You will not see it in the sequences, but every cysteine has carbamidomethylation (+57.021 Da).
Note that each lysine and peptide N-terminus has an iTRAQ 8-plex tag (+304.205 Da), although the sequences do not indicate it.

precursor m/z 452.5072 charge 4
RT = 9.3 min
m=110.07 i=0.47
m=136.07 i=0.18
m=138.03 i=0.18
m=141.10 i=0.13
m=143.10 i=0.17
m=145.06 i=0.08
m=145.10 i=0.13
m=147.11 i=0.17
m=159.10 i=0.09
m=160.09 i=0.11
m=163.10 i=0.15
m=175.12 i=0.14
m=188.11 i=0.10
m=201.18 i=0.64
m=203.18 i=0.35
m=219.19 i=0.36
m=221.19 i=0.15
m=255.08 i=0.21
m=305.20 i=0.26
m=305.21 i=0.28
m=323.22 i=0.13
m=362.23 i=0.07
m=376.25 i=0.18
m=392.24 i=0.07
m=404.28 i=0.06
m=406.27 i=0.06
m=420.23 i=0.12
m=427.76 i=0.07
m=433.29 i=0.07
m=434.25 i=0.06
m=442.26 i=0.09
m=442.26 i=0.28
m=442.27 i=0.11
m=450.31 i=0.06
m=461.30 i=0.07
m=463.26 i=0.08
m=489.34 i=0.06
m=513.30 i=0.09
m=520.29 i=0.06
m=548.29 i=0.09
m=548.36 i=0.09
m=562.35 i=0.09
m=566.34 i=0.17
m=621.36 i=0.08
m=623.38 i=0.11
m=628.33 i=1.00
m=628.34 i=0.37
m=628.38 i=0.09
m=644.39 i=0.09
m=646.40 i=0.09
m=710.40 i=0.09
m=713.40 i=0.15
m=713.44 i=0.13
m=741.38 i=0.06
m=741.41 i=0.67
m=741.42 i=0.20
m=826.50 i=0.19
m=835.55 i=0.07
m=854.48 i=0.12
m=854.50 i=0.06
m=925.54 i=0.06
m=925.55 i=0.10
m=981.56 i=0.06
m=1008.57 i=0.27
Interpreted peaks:
imm H: 110.07
cleaved tag: 305.21
b5++: 427.76
b1+: 442.27
b2+: 513.30
y2+: 566.34
y3+: 623.38
b3+: 628.34
y4+: 710.40
b4+: 741.42
b5+: 854.50
b6+: 925.54
b7-H2O+: 1008.57
Plausible peptides:
1. HADLIATASGDK	99%
Mods: only the fixed ones | Calculated mass: 1806.0097 Da | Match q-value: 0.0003 | Precursor neutral mass: 1806.000 Da | Order not shown by the fragments: T7-A8, D11-K12

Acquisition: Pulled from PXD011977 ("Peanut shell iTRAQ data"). Derived from Arachis hypogaea. Sample conditions: run type: fraction series; material: shell; extract: high-pH reversed-phase peptide fraction; itraq channels: mixed treatment conditions. The peptides come from proteins digested with trypsin. Analysis was carried out on TripleTOF 5600.